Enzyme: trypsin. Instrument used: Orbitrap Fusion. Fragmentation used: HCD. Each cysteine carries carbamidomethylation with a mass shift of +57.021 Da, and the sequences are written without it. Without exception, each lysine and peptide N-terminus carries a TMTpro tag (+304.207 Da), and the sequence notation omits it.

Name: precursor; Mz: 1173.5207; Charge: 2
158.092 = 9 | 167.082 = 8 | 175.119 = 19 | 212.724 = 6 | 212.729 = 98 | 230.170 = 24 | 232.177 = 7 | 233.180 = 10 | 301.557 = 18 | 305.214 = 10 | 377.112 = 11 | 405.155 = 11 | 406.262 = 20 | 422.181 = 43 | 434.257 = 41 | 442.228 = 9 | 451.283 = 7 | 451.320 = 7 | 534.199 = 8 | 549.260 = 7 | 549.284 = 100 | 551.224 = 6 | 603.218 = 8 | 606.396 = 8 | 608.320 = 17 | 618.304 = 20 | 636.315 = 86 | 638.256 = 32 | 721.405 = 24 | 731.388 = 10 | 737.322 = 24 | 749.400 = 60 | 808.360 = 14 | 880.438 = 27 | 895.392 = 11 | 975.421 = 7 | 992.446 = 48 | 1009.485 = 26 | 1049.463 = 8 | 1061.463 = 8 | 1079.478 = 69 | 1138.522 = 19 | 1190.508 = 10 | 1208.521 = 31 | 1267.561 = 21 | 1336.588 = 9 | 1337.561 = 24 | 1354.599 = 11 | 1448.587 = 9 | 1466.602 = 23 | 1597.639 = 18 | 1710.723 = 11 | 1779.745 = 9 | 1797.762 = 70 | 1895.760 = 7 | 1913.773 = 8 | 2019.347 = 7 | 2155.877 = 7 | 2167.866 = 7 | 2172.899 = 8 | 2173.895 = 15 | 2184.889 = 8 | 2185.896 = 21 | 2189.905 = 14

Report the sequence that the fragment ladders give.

Precursor record: m/z 1173.5207 | charge 2+ | neutral mass 2345.027 Da.

We read the y series from the C-terminus, starting from water plus a proton (19.018):
y1 175.119: +156.101 = R
y3 422.181: +247.062 = possibly C(+57.02) + S
y4 551.224: +129.043 = E
y5 638.256: +87.032 = S
y6 737.322: +99.066 = V
y7 808.360: +71.038 = A
y8 895.392: +87.032 = S
y9 992.446: +97.054 = P
y10 1079.478: +87.032 = S
y11 1208.521: +129.043 = E
y12 1337.561: +129.040 = E
y13 1466.602: +129.041 = E
y14 1597.639: +131.037 = M
y15 1710.723: +113.084 = L/I
y16 1797.762: +87.039 = S
From the final y ion to the full peptide (MH+): 548.27 = possibly D + E, after taking off the terminal +304.21

b ladder as read from the N-terminus, with a proton (1.007) as the base:
b1 434.257: +433.250 = E with the terminal +304.21
b2 549.284: +115.027 = D
b3 636.315: +87.031 = S
b4 749.400: +113.085 = L/I
b5 880.438: +131.038 = M
b6 1009.485: +129.047 = E
b7 1138.522: +129.037 = E
b8 1267.561: +129.039 = E
b9 1354.599: +87.038 = S

So far the sequence reads EDSLMEEESPSAVSE{247.062}R, with masses in place of the unread parts. Any L could be I.

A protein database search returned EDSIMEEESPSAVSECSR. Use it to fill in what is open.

247.062 = C(+57.02)S (calculated 247.063)
Whole peptide: calculated 2345.032 Da, measured 2345.027.

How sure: 0.99
What each peak is: y1-NH3 (158.092), y1 (175.119), intact tag (305.214), int. SEC (377.112), y3-NH3 (405.155), a1 (406.262), y3 (422.181), b1 (434.257), int. PSAVS (442.228), y4-NH3 (534.199), b2 (549.284), y4 (551.224), a3 (608.320), b3-H2O (618.304), b3 (636.315), y5 (638.256), a4 (721.405), b4-H2O (731.388), y6 (737.322), b4 (749.400), y7 (808.360), b5 (880.438), y8 (895.392), y9-NH3 (975.421), y9 (992.446), b6 (1009.485), y10-H2O (1061.463), y10 (1079.478), b7 (1138.522), y11-H2O (1190.508), y11 (1208.521), b8 (1267.561), b9-H2O (1336.588), y12 (1337.561), b9 (1354.599), y13-H2O (1448.587), y13 (1466.602), y14 (1597.639), y15 (1710.723), y16-H2O (1779.745), y16 (1797.762), y17-NH3 (1895.760)